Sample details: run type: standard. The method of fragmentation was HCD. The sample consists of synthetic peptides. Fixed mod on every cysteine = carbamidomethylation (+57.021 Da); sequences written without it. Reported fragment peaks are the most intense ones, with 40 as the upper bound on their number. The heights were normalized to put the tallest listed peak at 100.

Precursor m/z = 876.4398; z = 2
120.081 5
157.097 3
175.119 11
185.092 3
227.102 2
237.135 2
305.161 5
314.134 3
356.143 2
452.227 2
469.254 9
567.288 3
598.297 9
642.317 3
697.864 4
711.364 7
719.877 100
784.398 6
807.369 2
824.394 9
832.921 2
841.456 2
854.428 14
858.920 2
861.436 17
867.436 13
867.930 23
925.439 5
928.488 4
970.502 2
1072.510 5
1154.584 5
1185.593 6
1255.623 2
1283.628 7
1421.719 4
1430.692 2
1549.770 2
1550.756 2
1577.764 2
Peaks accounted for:
y11++: 719.877
parent-NH3++: 867.930
parent-H2O++: 867.436
y1: 175.119
y3: 469.254
y4: 598.297
y6: 824.394
y11-NH3++: 711.364
b11: 1283.628
y12++: 784.398
y9: 1185.593
b10: 1154.584
y2-NH3: 305.161
immonium F: 120.081
y8: 1072.510
y7: 925.439
b8: 928.488
y11-NH3: 1421.719
b2: 185.092
b3: 314.134
b11++: 642.317
b5: 567.288
a2: 157.097
y3-NH3: 452.227
b12: 1430.692
y13++: 832.921
y12-NH3: 1550.756
b13: 1577.764
y12-H2O: 1549.770
internal-PE: 227.102
a11: 1255.623
internal-PEE: 356.143
y6-NH3: 807.369
Sequences that fit:
1. SPEPRLFTPEEFFR | 99%
Modifications: none
Molecular formula: C82H118N20O23
Mass error: -1.6 ppm
Intensity explained: 87%
Measured neutral mass: 1750.865 Da
Order not shown by the fragments: P4-R5, P9-E10